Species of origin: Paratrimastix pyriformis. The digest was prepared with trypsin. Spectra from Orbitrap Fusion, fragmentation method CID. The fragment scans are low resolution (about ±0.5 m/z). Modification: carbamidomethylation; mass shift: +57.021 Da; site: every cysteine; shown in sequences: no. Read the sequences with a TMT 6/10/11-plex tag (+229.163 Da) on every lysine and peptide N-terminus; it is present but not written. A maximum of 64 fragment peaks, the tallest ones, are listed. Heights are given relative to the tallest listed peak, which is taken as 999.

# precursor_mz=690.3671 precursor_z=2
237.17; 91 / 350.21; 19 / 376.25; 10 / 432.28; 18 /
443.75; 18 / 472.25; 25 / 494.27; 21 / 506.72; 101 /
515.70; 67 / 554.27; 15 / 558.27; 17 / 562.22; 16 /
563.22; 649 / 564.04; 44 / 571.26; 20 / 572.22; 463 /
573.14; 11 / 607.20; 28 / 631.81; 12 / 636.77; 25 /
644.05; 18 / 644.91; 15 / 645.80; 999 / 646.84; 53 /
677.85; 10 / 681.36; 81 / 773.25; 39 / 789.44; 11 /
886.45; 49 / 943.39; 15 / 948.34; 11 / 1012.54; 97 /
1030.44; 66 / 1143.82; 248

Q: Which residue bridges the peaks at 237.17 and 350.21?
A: A residue mass of 113.08, that of leucine or isoleucine (L/I), matches the observed gap of 113.04.

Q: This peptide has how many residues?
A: 11 residues.

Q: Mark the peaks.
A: y2 (237.17); y3 (350.21); y5 (494.27); y6 (607.20); b5 (773.25); b6 (886.45); b8 (1030.44); b9 (1143.82); b8-H2O (1012.54); p-H2O++ (681.36)

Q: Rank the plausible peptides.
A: TTPDELGSLFA (confident)